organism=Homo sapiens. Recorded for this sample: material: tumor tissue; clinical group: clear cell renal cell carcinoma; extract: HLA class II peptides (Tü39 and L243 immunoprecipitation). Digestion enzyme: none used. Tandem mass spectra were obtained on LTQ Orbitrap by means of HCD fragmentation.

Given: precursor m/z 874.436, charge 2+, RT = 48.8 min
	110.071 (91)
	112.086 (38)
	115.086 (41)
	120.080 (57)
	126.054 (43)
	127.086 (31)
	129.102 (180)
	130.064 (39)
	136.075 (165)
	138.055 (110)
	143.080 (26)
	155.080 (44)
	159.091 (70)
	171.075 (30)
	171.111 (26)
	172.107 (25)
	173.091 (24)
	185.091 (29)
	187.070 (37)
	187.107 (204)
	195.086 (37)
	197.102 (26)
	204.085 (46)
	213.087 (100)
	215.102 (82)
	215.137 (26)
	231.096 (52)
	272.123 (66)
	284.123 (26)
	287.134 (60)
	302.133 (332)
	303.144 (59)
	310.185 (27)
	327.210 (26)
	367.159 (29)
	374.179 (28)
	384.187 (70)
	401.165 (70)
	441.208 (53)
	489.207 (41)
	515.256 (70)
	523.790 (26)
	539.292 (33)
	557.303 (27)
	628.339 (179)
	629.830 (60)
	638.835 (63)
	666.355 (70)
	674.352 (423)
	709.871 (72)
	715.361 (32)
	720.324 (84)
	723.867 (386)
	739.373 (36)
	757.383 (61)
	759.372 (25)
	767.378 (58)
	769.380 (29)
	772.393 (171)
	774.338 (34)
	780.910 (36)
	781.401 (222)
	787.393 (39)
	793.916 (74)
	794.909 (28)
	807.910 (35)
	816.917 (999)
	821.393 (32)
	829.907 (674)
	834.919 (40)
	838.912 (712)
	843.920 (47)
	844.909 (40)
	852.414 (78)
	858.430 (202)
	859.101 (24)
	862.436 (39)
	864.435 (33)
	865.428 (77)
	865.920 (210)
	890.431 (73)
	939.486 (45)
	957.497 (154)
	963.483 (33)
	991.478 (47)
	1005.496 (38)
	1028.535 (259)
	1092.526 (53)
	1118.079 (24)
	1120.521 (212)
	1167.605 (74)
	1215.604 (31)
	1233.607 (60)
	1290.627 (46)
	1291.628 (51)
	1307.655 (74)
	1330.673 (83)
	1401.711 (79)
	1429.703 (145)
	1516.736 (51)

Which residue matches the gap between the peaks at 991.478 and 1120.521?
Between the peaks lies a gap of 129.043, matching glutamate (E), for which the residue mass is 129.043.

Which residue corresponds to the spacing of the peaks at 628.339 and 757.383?
For a gap of 129.044, the match is glutamate (E), with residue mass 129.043.

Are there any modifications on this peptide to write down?
Modifications to report: none.

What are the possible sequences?
DVGEYRAVTELGRPDA
Confidence in the match: 99%

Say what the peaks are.
302.133 = y3, 515.256 = y5, 628.339 = y6, 757.383 = y7, 858.430 = y8, 957.497 = y9, 1028.535 = y10, 674.352 = y12++, 767.378 = y14++, 816.917 = y15++, 215.102 = b2, 272.123 = b3, 401.165 = b4, 720.324 = b6, 890.431 = b8, 991.478 = b9, 1120.521 = b10, 1233.607 = b11, 1290.627 = b12, 723.867 = b13++, 772.393 = b14++, 829.907 = b15++, 187.070 = y2-H2O, 284.123 = y3-H2O, 441.208 = y4-NH3, 739.373 = y7-H2O, 939.486 = y9-H2O, 1167.605 = y11-NH3, 1330.673 = y12-NH3, 1516.736 = y14-NH3, 807.910 = y15-H2O++, 774.338 = b7-NH3, 1215.604 = b11-H2O, 1429.703 = b13-NH3, 715.361 = b13-NH3++, 821.393 = b15-NH3++, 187.107 = a2, 862.436 = a8, 963.483 = a9, 1092.526 = a10, 865.428 = precursor-H2O++, 865.920 = precursor-NH3++, 171.111 = int AV, 185.091 = int PD-CO, 213.087 = int PD, 231.096 = int TE, 327.210 = int RAV, 112.086 = imm(R-NH3), 136.075 = imm(Y), 1291.628 = b12 13C